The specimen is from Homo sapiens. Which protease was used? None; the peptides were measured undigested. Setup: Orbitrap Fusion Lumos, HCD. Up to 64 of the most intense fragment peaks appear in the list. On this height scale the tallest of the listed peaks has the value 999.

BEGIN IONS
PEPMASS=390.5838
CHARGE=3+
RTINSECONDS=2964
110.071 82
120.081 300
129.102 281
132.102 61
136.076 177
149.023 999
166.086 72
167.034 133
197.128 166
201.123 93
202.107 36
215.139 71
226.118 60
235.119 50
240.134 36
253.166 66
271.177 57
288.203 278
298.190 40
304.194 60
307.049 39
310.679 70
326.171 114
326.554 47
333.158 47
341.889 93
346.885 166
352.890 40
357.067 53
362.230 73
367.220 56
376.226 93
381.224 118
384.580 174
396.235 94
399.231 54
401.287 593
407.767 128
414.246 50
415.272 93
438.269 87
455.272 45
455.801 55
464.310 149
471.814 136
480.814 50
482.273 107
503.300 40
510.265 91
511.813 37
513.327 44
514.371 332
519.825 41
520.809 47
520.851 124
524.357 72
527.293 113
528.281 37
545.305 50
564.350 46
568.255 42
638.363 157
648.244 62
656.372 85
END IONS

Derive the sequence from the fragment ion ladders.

The neutral mass is 1168.730 Da for the 3+ precursor at m/z 390.5838.

Start at 19.018 (water plus a proton) and follow the y series from the C-terminus:
y1 132.102: +113.084 = L/I
y2 288.203: +156.101 = R
y3 401.287: +113.084 = L/I
y4 514.371: +113.084 = L/I
Whole peptide (MH+) minus the last y ion: 655.37 = an unresolved gap

b ladder from the N-terminus, baseline proton = 1.007:
b ion 399.231: +398.224 = an unresolved gap
b ion 528.281: +129.050 = E
b ion 656.372: +128.091 = K

Reading, N- to C-terminus: [gap 398.224]EKLLRL (unresolved stretches are given as masses). L stands for leucine or isoleucine, which have the same mass.

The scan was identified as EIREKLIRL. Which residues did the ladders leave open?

- EIR: calculated 398.228, observed 398.224
Peptide mass: 1168.729 Da (calculated).

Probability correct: 99%
Peak annotations:
- 132.102: y1
- 215.139: a2
- 271.177: y2-NH3
- 288.203: y2
- 376.226: b6-H2O 2+
- 381.224: b3-H2O
- 384.580: parent-H2O 3+
- 396.235: internal REK-H2O
- 399.231: b3
- 401.287: y3
- 414.246: internal REK
- 464.310: y7 2+
- 510.265: b4-H2O
- 514.371: y4
- 519.825: b8 2+
- 520.851: y8 2+
- 528.281: b4
- 638.363: b5-H2O
- 656.372: b5